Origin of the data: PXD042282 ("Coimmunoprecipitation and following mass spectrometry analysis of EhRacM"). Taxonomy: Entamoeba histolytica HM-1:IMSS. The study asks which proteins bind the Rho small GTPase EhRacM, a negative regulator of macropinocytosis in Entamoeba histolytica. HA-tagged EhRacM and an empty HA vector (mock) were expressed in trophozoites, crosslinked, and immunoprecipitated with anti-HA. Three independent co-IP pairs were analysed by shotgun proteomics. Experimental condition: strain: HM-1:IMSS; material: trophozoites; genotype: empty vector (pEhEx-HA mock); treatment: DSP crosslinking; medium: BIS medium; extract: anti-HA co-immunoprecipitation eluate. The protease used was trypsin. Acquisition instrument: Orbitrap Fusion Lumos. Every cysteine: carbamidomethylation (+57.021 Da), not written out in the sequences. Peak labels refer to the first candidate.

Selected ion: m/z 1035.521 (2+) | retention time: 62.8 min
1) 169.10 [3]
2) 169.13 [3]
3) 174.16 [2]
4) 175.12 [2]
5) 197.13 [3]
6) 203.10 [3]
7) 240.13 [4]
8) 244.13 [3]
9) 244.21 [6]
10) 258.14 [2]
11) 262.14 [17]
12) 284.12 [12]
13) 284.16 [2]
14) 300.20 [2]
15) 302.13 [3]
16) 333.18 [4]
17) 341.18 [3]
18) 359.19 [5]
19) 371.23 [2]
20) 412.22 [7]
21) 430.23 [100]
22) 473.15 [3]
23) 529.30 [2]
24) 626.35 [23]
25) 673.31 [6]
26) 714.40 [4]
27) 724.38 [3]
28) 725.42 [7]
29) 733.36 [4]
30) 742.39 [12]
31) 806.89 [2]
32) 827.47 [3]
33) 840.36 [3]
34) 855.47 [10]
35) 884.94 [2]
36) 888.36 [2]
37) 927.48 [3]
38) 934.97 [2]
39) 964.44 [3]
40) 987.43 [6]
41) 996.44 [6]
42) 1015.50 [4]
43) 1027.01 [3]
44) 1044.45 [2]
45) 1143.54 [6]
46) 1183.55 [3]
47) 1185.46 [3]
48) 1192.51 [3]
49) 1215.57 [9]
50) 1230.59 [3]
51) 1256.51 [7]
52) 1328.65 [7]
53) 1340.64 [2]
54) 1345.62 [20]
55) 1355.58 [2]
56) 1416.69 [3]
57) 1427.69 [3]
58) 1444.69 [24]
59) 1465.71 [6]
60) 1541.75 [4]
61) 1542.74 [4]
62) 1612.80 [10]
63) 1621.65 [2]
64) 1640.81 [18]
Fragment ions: 262.14: y2 +DK, 333.18: y3 +A, 430.23: y4 +P, 529.30: y5 +V, 626.35: y6 +P, 725.42: y7 +V, 927.48: y9 +SD, 1215.57: y11 +CQ, 1328.65: y12 +I, 1465.71: y13 +H, 733.36: y13++, 806.89: y14++ +F, 884.94: y16++ +GV, 203.10: b2 +TT, 359.19: b4 +VG, 742.39: b7 +VFH, 855.47: b8 +I, 1015.50: b9 +C, 1230.59: b11 +QS, 1345.62: b12 +D, 673.31: b12++, 1444.69: b13 +V, 1541.75: b14 +P, 1640.81: b15 +V, 244.13: y2-H2O, 412.22: y4-H2O, 284.16: b3-H2O, 341.18: b4-H2O, 724.38: b7-H2O, 714.40: a7, 827.47: a8, 1416.69: a13, 1027.01: p-NH3++, 169.10: PA internal, 169.13: VP-CO internal, 197.13: VP internal, 240.13: TVG-H2O internal, 258.14: TVG internal, 284.12: PAD internal, 302.13: SDV internal, 1542.74: b14 isotope
Putative peptide: TTVGVFHICQSDVPVPADK
Confidence in the match: almost certain
Modified residues: only the fixed ones | Formula: C91H144N24O29S | Theoretical neutral mass: 2069.0252 Da | Explained intensity: 81% | Bonds covered: 16 of 18 | Residues whose order the peaks leave open: D18-K19